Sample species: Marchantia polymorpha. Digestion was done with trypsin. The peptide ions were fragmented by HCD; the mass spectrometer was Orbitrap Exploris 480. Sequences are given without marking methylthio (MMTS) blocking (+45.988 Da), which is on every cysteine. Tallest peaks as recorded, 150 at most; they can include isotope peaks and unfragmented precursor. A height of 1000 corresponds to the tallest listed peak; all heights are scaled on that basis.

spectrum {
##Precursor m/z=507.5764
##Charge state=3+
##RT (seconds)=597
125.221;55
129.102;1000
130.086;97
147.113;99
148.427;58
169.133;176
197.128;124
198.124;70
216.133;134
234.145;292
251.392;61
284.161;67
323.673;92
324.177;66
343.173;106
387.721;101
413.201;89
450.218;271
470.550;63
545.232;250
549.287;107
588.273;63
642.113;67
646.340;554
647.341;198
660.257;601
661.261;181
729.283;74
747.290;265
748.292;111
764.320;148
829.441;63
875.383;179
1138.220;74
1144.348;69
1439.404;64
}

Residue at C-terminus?
That is lysine (K).

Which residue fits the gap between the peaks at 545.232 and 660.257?
The gap equals 115.025 and corresponds to aspartate (D), which has a residue mass of 115.027.

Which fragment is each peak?
147.113: y1 +K | 234.145: y2 +S | 450.218: y4 +SE | 549.287: y5 +V | 646.340: y6 +P | 323.673: y6 2+ | 387.721: y7 2+ +K | 343.173: b3 +RAD | 545.232: b5 +SD | 660.257: b6 +D | 747.290: b7 +S | 875.383: b8 +K | 129.102: y1-H2O | 130.086: y1-NH3 | 216.133: y2-H2O | 729.283: b7-H2O | 169.133: int PV-CO | 197.128: int PV | 284.161: int PVS | 413.201: int PVSE | 324.177: y6 2+ isotope | 647.341: y6 isotope | 661.261: b6 isotope | 748.292: b7 isotope

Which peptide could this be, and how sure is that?
#1 RADSDDSKPVSESK, 0.99

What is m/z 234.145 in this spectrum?
The identity of the m/z 234.145 peak is y2: the last 2 residues (SK), charge 1+.

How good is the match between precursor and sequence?
Referenced to the computed m/z of 507.5778, the error is -2.7 ppm.

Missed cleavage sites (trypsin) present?
The enzyme failed to cut after R1, giving a count of 1.

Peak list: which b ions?
b3, b5, b6, b7 and b8.